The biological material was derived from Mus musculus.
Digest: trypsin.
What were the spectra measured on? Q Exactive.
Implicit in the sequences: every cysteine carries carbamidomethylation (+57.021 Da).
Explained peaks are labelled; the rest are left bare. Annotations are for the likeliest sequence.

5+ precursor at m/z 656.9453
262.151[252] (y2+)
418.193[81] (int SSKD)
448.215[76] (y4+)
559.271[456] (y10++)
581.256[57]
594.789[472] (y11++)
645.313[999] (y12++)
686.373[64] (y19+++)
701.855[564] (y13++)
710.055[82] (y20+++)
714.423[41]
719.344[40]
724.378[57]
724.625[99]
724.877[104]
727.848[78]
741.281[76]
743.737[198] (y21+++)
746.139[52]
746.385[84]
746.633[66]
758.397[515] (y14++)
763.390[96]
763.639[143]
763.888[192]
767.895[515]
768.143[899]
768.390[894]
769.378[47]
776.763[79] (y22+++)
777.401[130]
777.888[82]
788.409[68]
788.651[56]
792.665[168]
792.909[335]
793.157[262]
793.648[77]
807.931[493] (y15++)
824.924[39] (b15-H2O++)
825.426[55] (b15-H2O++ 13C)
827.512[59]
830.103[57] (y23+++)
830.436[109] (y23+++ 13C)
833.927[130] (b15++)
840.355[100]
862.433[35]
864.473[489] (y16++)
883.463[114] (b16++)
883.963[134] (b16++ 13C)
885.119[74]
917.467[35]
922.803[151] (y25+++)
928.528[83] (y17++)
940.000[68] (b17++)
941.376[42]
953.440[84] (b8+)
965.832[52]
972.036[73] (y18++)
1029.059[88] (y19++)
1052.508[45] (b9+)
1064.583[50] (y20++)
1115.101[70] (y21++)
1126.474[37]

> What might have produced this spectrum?
1. IVSSKDYCVTANSKLVIITAGARQQEGESR [99%]